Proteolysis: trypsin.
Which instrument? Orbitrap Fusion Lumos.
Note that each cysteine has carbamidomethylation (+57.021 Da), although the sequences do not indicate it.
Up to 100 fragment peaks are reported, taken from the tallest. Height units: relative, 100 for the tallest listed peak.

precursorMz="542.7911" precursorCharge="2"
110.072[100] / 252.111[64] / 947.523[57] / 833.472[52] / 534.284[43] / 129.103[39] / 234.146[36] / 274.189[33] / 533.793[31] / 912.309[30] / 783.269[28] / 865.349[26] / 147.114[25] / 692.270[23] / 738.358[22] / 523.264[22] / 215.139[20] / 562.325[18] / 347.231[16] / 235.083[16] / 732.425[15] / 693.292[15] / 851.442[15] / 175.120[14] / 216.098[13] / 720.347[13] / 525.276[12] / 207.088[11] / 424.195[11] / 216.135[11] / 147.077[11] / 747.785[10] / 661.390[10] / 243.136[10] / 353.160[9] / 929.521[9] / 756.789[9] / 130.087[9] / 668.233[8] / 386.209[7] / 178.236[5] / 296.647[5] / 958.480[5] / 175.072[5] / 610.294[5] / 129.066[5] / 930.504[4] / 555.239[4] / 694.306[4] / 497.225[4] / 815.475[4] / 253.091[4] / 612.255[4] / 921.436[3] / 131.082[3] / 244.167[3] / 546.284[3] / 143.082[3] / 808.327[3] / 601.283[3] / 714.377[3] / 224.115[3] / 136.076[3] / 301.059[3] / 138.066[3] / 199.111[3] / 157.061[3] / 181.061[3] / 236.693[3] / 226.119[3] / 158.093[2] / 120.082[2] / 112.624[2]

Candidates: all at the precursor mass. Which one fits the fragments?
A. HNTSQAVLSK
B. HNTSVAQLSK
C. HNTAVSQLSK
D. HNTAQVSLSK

C, that is, HNTAVSQLSK. The number of matched b and y ions is 10 for A, 11 for B, 15 for C and 12 for D.

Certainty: 99%
Fragment ions: y1 (147.114), y2 (234.146), y3 (347.231), y5 (562.325), y6 (661.390), y7 (732.425), y8 (833.472), y9 (947.523), b2 (252.111), b3 (353.160), b4 (424.195), b5 (523.264), b6 (610.294), b7 (738.358), b8 (851.442), y1-H2O (129.103), y1-NH3 (130.087), y2-H2O (216.135), y8-H2O (815.475), y9-H2O (929.521), y9-NH3 (930.504), b2-NH3 (235.083), b6-H2O++ (296.647), b7-H2O (720.347), b9-NH3 (921.436), a2 (224.115), precursor-H2O++ (533.793), precursor-NH3++ (534.284), int. NT (216.098), imm(H) (110.072)